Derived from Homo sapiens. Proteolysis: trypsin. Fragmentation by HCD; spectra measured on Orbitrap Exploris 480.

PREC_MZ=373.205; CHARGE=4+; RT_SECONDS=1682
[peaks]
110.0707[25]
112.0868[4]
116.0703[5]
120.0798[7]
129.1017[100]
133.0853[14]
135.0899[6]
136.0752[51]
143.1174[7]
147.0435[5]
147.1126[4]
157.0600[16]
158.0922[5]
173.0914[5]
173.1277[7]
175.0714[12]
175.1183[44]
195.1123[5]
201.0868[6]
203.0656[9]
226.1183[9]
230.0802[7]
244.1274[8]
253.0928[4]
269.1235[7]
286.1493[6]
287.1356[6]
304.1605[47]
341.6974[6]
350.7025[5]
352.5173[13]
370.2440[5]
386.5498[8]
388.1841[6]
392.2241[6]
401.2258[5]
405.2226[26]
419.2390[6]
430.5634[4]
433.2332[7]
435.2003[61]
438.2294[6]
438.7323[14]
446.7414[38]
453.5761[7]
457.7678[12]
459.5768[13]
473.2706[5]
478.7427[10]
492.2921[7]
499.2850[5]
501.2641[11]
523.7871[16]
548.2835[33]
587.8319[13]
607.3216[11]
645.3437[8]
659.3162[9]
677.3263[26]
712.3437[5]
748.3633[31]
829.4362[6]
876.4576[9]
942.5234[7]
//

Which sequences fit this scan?
LSDKGLKAELMER
Reliability: secure, 99%

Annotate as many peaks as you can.
112.0868 immonium R-NH3, 158.0922 y1-NH3, 173.0914 int(AE-CO), 173.1277 a2, 175.0714 int(SD-CO), 175.1183 y1, 201.0868 int(AE), 203.0656 int(SD), 244.1274 int(DK), 286.1493 y2-H2O, 287.1356 y2-NH3, 304.1605 y2, 370.2440 int(GLKA), 388.1841 int(SDKG), 392.2241 y10+++, 430.5634 y11+++, 435.2003 y3, 438.7323 y7++, 459.5768 y12+++, 473.2706 a5, 501.2641 b5, 523.7871 y9++, 548.2835 y4, 587.8319 y10++, 645.3437 y11++, 659.3162 y5-H2O, 677.3263 y5, 748.3633 y6, 876.4576 y7, 942.5234 b9

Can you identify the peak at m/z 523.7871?
The annotation at m/z 523.7871 is y9++, which stands for the last 9 residues (GLKAELMER), charge 2+.